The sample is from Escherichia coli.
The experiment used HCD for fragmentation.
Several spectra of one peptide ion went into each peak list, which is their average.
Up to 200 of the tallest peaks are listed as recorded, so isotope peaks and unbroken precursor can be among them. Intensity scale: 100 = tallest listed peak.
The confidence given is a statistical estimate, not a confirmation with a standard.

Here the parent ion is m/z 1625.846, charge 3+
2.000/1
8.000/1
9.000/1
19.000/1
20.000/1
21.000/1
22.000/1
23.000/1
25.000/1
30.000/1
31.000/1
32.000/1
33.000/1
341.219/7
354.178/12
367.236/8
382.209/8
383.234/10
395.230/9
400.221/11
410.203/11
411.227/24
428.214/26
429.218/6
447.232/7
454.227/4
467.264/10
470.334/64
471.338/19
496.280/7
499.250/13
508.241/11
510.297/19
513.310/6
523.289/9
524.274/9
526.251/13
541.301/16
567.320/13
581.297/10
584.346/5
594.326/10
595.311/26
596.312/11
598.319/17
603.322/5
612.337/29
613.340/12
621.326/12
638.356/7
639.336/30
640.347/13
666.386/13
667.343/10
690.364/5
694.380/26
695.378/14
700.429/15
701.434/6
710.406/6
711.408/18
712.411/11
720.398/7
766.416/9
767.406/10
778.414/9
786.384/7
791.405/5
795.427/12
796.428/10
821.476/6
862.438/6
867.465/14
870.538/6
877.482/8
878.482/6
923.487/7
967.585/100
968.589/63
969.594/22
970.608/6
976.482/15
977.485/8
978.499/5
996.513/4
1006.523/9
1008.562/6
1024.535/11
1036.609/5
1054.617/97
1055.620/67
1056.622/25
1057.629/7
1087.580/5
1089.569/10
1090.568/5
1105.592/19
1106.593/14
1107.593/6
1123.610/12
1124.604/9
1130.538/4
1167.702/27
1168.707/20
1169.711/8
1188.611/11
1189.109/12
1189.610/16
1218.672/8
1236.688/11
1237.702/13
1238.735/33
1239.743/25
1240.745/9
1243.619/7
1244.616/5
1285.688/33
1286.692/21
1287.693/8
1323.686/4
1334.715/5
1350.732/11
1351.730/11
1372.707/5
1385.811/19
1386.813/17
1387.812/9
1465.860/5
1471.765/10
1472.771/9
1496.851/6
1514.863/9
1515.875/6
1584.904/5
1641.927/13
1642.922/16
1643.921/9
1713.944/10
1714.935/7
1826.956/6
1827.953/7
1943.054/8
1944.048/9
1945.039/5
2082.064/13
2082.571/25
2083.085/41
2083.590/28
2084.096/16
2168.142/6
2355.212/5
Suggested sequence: EANLIAVPGC[Carbamidomethyl]YPTAAQ[Deamidated]LALKPLIDADLLDLN[Deamidated]QWPVINATSGVSGAGR
P(correct): 0.55
Next best: EANLIAVPGC[Carbamidomethyl]YPTAAQLALKPLIDADLLDLN[Deamidated]Q[Deamidated]WPVINATSGVSGAGR, 0.35
The peaks do not settle the modification site.
Protein match: N-acetyl-gamma-glutamyl-phosphate reductase (argC, P11446)
Species: Escherichia coli
Fragment assignments (best match):
y5	447.23
y7	603.32
y8	690.36
y9	791.41
y10	862.44
y11	976.48
y12	1089.57
y14	1285.69
y15	1471.77
y23	2355.21
y42++	2168.14
b4	428.21
b5	541.30
b6	612.34
b7	711.41
b4-H2O	410.20
b5-H2O	523.29
b5-NH3	524.27
b6-H2O	594.33
b6-NH3	595.31
b7-NH3	694.38
a4	400.22
a5	513.31
a6	584.35
internal-NLI	341.22
internal-PLIDA	510.30
b4 13C	429.22
b6-NH3 13C	596.31
b6 13C	613.34
b7-NH3 13C	695.38
b7 13C	712.41
y11 13C	977.49
y11 13C2	978.50
y12 13C	1090.57
y14 13C	1286.69
y14 13C2	1287.69
y15 13C	1472.77